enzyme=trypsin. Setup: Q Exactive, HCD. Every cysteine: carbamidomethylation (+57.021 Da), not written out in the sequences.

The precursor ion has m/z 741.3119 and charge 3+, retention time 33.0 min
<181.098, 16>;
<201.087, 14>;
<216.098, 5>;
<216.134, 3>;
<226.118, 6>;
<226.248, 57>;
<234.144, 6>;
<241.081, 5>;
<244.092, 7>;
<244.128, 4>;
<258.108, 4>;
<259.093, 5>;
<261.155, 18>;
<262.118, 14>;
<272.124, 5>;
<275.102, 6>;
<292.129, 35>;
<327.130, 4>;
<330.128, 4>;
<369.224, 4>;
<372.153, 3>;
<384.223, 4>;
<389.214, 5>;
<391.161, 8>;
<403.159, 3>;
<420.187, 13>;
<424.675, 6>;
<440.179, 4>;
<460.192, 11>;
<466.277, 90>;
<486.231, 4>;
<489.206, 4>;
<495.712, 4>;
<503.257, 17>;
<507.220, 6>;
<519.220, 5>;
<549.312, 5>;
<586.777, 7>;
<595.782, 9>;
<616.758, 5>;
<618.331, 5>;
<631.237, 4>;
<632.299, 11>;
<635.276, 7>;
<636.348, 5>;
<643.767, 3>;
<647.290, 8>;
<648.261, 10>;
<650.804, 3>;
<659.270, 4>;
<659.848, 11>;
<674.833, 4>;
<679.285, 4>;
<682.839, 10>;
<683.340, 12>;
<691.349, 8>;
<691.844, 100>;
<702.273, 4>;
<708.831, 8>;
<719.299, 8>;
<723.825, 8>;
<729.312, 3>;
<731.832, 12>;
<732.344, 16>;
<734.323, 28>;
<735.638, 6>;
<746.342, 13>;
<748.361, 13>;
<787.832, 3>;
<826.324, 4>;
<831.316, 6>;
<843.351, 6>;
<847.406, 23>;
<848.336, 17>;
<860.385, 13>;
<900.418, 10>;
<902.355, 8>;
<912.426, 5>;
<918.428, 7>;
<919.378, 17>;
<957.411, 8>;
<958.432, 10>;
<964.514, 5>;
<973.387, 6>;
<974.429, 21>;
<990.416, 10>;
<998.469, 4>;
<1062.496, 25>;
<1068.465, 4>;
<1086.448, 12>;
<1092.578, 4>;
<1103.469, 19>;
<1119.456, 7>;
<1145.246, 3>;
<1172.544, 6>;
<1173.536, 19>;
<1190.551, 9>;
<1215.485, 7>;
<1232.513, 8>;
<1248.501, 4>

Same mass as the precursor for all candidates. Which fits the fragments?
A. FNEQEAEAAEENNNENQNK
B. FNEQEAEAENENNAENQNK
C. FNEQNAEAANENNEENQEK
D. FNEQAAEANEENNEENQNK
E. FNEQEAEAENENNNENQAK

(A)

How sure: firm
Fragment annotation: {"244.128": "y2-NH3", "261.155": "y2", "262.118": "b2", "272.124": "int AEA", "330.128": "int EAE", "372.153": "int NEQ", "389.214": "y3", "391.161": "b3", "486.231": "y4-NH3", "503.257": "y4", "519.220": "b4", "616.758": "y10++", "631.237": "b5-NH3", "632.299": "y5", "643.767": "y11-NH3++", "648.261": "b5", "679.285": "y12-NH3++", "702.273": "b6-NH3", "719.299": "b6", "729.312": "y6-NH3", "735.638": "prec-NH3+++", "746.342": "y6", "787.832": "y14++", "831.316": "b7-NH3", "843.351": "y7-NH3", "848.336": "b7", "860.385": "y7", "902.355": "b8-NH3", "919.378": "b8", "973.387": "b9-NH3", "974.429": "y8", "990.416": "b9", "1086.448": "y9-NH3", "1103.469": "y9", "1119.456": "b10", "1215.485": "y10-NH3", "1232.513": "y10", "1248.501": "b11"}